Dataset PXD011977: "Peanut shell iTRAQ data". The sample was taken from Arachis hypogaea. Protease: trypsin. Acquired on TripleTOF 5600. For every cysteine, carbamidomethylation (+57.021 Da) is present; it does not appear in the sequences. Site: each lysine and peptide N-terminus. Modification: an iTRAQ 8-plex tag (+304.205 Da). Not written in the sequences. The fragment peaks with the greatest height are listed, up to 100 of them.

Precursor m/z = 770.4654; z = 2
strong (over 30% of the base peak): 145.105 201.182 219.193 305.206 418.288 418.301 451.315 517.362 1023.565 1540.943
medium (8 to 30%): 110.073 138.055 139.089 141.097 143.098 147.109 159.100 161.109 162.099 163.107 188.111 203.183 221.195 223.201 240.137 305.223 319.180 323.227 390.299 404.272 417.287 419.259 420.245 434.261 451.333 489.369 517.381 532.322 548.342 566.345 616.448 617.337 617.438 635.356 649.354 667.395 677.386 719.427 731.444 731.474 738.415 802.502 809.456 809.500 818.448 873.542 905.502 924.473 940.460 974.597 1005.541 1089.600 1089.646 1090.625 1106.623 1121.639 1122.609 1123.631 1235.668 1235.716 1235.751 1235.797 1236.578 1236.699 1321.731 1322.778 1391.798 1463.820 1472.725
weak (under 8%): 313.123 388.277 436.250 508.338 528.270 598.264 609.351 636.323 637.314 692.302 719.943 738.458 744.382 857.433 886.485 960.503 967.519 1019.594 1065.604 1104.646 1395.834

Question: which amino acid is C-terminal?
K, that is, lysine.

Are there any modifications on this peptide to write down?
No, there is none to report.

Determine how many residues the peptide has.
9 residues long.

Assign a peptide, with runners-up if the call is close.
1) LVVDAATDK [high, 99%]

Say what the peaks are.
390.30 (a1+), 418.30 (b1+), 451.32 (y1+), 489.37 (a2+), 517.36 (b2+), 548.34 (y2-H2O+), 566.35 (y2+), 667.40 (y3+), 731.47 (b4+), 802.50 (b5+), 809.46 (y5+), 873.54 (b6+), 974.60 (b7+), 1005.54 (y7-H2O+), 1023.57 (y7+), 1089.60 (b8+), 1122.61 (y8+)

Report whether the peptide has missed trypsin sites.
Missed cleavages: none.

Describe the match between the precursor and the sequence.
m/z calculated: 770.4637. Resulting error: +2.2 ppm.

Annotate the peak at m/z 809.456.
m/z: 809.456 | Ion: y5+ | Description: the last 5 residues (AATDK), charge 1+

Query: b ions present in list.
b1, b2, b4, b5, b6, b7 and b8.